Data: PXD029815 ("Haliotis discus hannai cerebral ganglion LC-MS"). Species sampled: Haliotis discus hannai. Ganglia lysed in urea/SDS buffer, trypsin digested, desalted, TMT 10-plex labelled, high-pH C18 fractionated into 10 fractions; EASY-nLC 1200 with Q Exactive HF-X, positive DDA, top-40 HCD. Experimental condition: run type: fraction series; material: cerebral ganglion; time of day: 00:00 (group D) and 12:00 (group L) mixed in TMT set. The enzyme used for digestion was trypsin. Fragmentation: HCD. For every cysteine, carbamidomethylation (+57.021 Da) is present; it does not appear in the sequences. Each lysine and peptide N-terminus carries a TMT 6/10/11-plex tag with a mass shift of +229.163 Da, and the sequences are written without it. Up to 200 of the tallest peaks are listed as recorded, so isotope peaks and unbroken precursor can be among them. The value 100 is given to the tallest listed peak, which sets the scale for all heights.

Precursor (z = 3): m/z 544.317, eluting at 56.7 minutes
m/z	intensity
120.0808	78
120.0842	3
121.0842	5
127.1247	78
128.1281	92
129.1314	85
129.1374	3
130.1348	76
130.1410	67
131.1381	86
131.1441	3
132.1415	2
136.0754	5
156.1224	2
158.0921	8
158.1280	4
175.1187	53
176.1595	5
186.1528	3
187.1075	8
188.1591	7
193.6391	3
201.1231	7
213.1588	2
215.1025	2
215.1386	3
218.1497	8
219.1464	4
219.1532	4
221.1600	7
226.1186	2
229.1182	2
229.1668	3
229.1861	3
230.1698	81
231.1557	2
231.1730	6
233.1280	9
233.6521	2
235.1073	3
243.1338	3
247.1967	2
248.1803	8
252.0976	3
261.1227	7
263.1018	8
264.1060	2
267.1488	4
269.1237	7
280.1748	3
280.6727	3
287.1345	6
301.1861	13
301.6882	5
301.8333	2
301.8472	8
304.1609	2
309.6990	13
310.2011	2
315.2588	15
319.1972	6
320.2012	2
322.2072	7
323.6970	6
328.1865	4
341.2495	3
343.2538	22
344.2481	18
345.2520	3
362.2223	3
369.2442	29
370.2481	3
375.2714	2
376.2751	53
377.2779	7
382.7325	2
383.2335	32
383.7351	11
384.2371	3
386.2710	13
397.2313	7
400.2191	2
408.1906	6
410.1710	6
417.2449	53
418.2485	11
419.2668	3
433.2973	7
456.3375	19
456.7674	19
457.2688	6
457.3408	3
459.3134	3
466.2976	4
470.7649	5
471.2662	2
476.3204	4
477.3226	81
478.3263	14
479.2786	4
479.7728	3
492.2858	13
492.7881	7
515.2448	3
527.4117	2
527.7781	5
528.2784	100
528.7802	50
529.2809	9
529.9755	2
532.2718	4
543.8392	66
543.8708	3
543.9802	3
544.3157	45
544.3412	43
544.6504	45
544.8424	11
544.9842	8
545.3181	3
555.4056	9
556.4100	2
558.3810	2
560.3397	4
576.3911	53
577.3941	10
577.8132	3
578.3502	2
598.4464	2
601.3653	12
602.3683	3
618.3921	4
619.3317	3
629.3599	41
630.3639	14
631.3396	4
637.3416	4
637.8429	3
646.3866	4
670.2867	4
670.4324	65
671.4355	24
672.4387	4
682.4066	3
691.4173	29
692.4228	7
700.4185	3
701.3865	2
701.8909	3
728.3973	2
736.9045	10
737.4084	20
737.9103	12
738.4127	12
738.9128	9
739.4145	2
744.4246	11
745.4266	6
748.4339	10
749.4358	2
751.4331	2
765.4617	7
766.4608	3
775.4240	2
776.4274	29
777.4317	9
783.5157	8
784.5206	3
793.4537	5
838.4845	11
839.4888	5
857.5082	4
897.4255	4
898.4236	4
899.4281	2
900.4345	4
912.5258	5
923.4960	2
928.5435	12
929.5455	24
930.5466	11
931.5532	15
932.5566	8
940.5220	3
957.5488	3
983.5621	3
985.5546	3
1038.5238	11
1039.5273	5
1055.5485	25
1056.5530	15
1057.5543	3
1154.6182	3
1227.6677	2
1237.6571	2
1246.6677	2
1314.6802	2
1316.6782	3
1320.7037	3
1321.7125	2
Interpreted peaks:
376.2751	y1 +K
477.3226	y2 +T
576.3911	y3 +V
691.4173	y4 +D
838.4845	y5 +F
985.5546	y6 +F
386.2710	b1 +R
193.6391	b1++
646.3866	b3 +PY
323.6970	b3++
793.4537	b4 +F
397.2313	b4++
940.5220	b5 +F
470.7649	b5++
1055.5485	b6 +D
528.2784	b6++
1154.6182	b7 +V
577.8132	b7++
459.3134	y2-H2O
558.3810	y3-H2O
1227.6677	y8-H2O
466.2976	b2-NH3
233.6521	b2-NH3++
629.3599	b3-NH3
776.4274	b4-NH3
923.4960	b5-NH3
1038.5238	b6-NH3
1237.6571	b8-H2O
619.3317	b8-H2O++
618.3921	a3
765.4617	a4
912.5258	a5
544.3157	p+++
187.1075	int. DV-CO
201.1231	int. VT
215.1025	int. DV
233.1280	int. PY-CO
235.1073	int. FD-CO
261.1227	int. PY
263.1018	int. FD
408.1906	int. PYF
410.1710	int. FFD
670.2867	int. PYFFD
120.0808	Imm-F
136.0754	Imm-Y
230.1698	cleaved tag
127.1247	reporter
128.1281	reporter
129.1314	reporter
129.1374	reporter
130.1348	reporter
130.1410	reporter
131.1381	reporter
131.1441	reporter
121.0842	Imm-F isotope
132.1415	reporter isotope
231.1730	cleaved tag isotope
264.1060	int. FD isotope
377.2779	y1 isotope
471.2662	b5++ isotope
478.3263	y2 isotope
528.7802	b6++ isotope
529.2809	b6++ 2nd isotope
544.6504	p+++ isotope
544.9842	p+++ 2nd isotope
545.3181	p+++ 3rd isotope
577.3941	y3 isotope
630.3639	b3-NH3 isotope
692.4228	y4 isotope
766.4608	a4 isotope
777.4317	b4-NH3 isotope
839.4888	y5 isotope
1039.5273	b6-NH3 isotope
1056.5530	b6 isotope
1057.5543	b6 2nd isotope
Call: RPYFFDVTK (confidence 0.99)
Modified residues: only the fixed ones | Chemical formula: C73[13C]8H121N15[15N]2O18 | Calculated monoisotopic mass: 1629.9285 Da | Backbone bonds with an ion: 7 of 8 | Measured neutral mass: 1629.929 Da | Peptide ends: one end was not made by the enzyme